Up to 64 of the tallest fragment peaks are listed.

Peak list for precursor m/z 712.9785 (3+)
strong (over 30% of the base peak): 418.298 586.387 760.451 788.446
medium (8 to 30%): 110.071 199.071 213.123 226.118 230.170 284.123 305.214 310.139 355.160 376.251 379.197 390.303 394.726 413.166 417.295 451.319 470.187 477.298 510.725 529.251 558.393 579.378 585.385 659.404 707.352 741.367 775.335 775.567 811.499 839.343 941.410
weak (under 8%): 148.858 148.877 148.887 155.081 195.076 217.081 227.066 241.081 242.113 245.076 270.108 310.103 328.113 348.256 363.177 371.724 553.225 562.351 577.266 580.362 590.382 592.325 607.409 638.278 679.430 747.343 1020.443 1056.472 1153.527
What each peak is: 110.071 imm(H); 213.123 y2; 284.123 int. EPG; 305.214 tag ion; 348.256 a1; 355.160 int. EPQ; 363.177 int. PQH; 376.251 b1; 379.197 y4-H3PO4; 413.166 int. EPGE; 477.298 b2; 577.266 y11-H3PO4^2+; 590.382 b3; 638.278 int. PGEEPQ; 659.404 b4-H3PO4; 741.367 y7-H3PO4; 788.446 b5-H3PO4; 839.343 y7; 1056.472 y10-H3PO4; 1153.527 y11-H3PO4
Top candidate: [+304.2071]-ATLS[+79.9663]EPGEEPQHPS[+79.9663]PP
Confidence in the match: almost certain
Alternative assignments: none
Chemical formula: C80[13C]7H136N20[15N]2O36P2
Precursor error: -0.1 ppm
Bond coverage: 5 of 15
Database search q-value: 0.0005
Protein: Protein phosphatase 1 regulatory subunit 1B (Ppp1r1b, Q60829)
Protein positions: 179-194
Observed mass: 2135.914 Da
Order not fixed by the main ion series: S4-E9, P10-S14

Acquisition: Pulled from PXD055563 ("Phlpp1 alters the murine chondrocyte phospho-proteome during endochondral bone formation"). This one is from Mus musculus. Sample conditions: material: chondrocytes; extract: phosphopeptide enriched (Fe-NTA); fraction: 12. Enzyme: trypsin. Run on Orbitrap Fusion Lumos.